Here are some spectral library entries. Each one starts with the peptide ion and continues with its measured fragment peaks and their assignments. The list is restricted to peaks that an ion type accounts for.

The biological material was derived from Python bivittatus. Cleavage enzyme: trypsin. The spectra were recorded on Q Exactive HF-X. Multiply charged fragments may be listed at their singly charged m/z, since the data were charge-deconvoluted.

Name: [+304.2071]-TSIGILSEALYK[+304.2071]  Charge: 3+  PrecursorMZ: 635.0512
136.0758 15 imm(Y)
183.1130 6 int. SI-H2O
189.0870 4 int. SE-CO
199.0713 5 int. SE-H2O
201.0868 3 int. EA
201.1235 6 int. SI
217.0818 11 int. SE
288.1190 7 int. SEA
305.2146 12 intact tag
312.1556 6 int. LSE-H2O
330.1651 2 int. LSE
401.2030 3 int. LSEA
451.3199 62 y1
493.2943 7 b2
578.3821 2 a3
588.3688 2 b3-H2O
606.3770 14 b3
614.3831 80 y2
645.3887 2 b4-H2O
663.3997 83 b4
727.4667 25 y3
748.4885 5 a5
776.4832 100 b5
798.5029 12 y4
889.5672 37 b6
958.5894 6 b7-H2O
976.5994 4 b7
1014.5773 3 y6
1105.6432 2 b8
1176.6770 4 b9
ID confidence: firm, 99%